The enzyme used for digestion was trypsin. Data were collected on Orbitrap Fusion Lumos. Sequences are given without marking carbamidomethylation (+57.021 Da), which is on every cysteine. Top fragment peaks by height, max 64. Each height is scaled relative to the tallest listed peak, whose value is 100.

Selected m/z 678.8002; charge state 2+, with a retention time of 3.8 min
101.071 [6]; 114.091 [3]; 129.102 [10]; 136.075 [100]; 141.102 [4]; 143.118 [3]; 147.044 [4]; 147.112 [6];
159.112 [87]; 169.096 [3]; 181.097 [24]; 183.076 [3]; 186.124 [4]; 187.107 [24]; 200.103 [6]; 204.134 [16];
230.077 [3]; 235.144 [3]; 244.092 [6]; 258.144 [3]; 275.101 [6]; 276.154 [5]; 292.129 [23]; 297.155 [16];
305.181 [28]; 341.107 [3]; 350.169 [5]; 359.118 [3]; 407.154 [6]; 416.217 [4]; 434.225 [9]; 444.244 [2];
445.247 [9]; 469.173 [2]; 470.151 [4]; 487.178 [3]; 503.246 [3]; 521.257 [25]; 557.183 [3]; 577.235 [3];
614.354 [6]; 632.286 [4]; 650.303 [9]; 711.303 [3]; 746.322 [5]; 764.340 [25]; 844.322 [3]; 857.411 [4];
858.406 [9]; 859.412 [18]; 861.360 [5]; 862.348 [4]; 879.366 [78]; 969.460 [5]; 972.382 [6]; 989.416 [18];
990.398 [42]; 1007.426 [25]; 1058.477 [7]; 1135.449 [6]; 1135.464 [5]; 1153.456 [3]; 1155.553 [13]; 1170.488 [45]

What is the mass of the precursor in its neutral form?
(m/z − 1.00728) × 2 = 1355.586 Da.

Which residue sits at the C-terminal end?
That is lysine (K).

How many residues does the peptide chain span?
Length: 12 residues.

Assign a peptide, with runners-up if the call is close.
SVYQDNESETGK 99%

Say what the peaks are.
imm Q 101.07
y(1)-H2O 129.10
imm Y 136.08
y(1) 147.11
a(2) 159.11
b(2)-H2O 169.10
y(2)-H2O 186.12
b(2) 187.11
y(2) 204.13
internal-DN 230.08
internal-QD 244.09
internal-YQ 292.13
y(3) 305.18
internal-DNE-H2O 341.11
b(3) 350.17
internal-DNE 359.12
internal-YQD 407.15
y(4)-H2O 416.22
y(4) 434.23
internal-QDNE 487.18
y(5)-H2O 503.25
y(5) 521.26
y(10)-NH3++ 577.24
y(6)-H2O 632.29
y(6) 650.30
y(7) 764.34
y(8)-H2O 861.36
y(8)-NH3 862.35
y(8) 879.37
y(9)-H2O 989.42
y(9)-NH3 990.40
y(9) 1007.43
b(10)-H2O 1135.45
b(10) 1153.46
y(10) 1170.49

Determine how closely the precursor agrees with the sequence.
Calculated m/z 678.7993 implies an error of +1.3 ppm.

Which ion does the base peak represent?
At m/z 136.075 the ion is imm Y, which denotes the immonium ion of tyrosine.

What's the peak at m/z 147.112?
The peak at m/z 147.112 belongs to y(1), i.e. the last residue (K), charge 1+.

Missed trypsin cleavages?
No, none.